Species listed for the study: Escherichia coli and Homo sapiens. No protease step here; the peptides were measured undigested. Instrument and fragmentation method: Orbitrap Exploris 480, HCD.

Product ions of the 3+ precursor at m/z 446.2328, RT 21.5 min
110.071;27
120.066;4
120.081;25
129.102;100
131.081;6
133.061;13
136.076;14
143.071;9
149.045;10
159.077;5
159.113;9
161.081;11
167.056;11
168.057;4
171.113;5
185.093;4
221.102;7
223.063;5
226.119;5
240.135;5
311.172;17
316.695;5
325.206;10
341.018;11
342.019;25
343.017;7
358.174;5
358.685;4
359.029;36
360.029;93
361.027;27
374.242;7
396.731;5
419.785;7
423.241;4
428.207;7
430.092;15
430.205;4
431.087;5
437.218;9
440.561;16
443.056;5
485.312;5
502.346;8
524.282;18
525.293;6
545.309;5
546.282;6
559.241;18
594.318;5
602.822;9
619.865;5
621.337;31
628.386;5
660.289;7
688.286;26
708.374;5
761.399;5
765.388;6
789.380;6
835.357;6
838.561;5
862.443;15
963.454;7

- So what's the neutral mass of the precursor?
  Result 1335.677 Da; calc: (m/z − 1.00728) × 3.

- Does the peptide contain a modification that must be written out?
  No reportable modification.

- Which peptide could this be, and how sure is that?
  SDRAEEFKKLN
Probability: 0.99

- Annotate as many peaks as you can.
  688.286 = b6; 120.081 = imm. F; 559.241 = b5; 440.561 = prec-NH3³⁺; 133.061 = y1; 325.206 = y5²⁺; 602.822 = b10²⁺; 963.454 = b8; 374.242 = y3; 546.282 = b9²⁺; 835.357 = b7; 485.312 = y4-NH3; 316.695 = y5-NH3²⁺; 594.318 = b10-NH3²⁺; 430.205 = b4

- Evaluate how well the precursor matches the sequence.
  The expected m/z is 446.2334, making the error -1.3 ppm.